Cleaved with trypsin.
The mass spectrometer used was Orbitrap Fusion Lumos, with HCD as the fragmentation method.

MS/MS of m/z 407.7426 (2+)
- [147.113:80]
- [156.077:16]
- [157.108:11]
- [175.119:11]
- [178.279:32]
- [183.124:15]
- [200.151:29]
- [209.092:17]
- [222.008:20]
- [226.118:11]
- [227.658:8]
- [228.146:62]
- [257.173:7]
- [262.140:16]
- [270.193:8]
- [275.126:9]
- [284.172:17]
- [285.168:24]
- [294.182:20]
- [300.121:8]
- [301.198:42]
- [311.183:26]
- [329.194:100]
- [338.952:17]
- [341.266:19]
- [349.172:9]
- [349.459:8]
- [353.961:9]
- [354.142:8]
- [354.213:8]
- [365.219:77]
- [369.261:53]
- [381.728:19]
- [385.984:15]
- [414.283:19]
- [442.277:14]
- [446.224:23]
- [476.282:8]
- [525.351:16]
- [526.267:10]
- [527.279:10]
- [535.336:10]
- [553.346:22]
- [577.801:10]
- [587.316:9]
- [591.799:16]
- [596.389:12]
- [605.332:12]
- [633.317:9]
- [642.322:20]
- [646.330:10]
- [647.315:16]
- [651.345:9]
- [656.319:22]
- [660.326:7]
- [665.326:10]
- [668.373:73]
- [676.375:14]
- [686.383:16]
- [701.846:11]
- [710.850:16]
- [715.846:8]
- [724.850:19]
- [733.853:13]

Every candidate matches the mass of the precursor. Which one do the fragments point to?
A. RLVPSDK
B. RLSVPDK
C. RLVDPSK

Selected: A, RLVPSDK.

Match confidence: highly likely, 95%
Assignments: 147.11 (y(1)), 668.37 (b(6)), 369.26 (b(3)), 446.22 (y(4)), 553.35 (b(5)), 341.27 (a(3)), 262.14 (y(2)), 525.35 (a(5)), 527.28 (y(5)-H2O), 535.34 (b(5)-H2O), 651.35 (b(6)-NH3), 349.17 (y(3)), 270.19 (b(2)), 300.12 (int(PSD))